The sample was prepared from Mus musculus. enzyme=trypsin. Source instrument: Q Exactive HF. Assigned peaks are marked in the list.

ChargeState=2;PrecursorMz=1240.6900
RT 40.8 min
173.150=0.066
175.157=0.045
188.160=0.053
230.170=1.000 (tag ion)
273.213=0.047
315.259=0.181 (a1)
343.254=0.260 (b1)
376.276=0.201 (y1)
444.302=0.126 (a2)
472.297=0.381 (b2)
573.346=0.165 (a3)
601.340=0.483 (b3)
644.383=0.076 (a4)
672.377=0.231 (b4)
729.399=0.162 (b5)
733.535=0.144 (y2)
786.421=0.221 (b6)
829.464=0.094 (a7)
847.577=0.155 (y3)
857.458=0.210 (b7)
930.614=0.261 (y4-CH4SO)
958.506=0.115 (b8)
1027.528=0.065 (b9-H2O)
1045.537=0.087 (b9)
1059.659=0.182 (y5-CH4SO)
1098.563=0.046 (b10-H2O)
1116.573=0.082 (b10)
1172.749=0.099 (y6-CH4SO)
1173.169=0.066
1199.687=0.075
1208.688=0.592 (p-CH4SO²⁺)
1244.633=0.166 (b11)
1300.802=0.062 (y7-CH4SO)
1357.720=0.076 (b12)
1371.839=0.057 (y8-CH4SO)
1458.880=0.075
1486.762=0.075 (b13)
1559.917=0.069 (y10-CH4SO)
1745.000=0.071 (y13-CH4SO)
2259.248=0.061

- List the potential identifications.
  [+229.1629]-LEEAGGATSAQIEM[+15.9949]NK[+229.1629]K[+229.1629]
Confidence in the match: almost certain

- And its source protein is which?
  Myosin-2 (Myh2, G3UW82), residues 1157 to 1173; number of other genes with the same peptide: 2.

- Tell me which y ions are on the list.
  y1, y2 and y3.

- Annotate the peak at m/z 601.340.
  Ion: b3. m/z: 601.340. Corresponds to the first 3 residues (LEE), charge 1+.